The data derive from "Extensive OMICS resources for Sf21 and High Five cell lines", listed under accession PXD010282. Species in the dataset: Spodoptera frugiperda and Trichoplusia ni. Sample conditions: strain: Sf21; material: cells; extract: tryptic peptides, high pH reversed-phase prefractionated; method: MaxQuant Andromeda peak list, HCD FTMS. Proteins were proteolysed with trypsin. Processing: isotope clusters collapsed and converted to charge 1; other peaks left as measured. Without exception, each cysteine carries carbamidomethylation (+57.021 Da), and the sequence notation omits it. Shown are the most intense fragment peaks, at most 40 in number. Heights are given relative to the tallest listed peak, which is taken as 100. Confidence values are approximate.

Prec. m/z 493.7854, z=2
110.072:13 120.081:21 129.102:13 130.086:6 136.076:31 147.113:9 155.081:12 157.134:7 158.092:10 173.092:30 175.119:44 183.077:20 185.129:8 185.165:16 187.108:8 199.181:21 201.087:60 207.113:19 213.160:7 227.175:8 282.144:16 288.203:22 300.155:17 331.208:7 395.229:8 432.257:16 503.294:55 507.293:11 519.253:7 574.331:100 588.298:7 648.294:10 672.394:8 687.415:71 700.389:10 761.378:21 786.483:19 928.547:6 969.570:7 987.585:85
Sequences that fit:
1) EAVLAATGVR 0.99
PTMs: none
Formula: C42H75N13O14
Precursor mass error: +0.6 ppm
Fragment matches: 574.331 (y6+); 687.415 (y7+); 201.087 (b2+); 503.294 (y5+); 175.119 (y1+); 173.092 (a2+); 183.077 (b2-H2O+); 786.483 (y8+); 300.155 (b3+); 432.257 (y4+); 282.144 (b3-H2O+); 185.165 (internal VL-CO); 158.092 (y1-NH3+); 395.229 (b4-H2O+); 185.129 (internal LA); 331.208 (y3+); 157.134 (internal LA-CO); 213.160 (internal VL)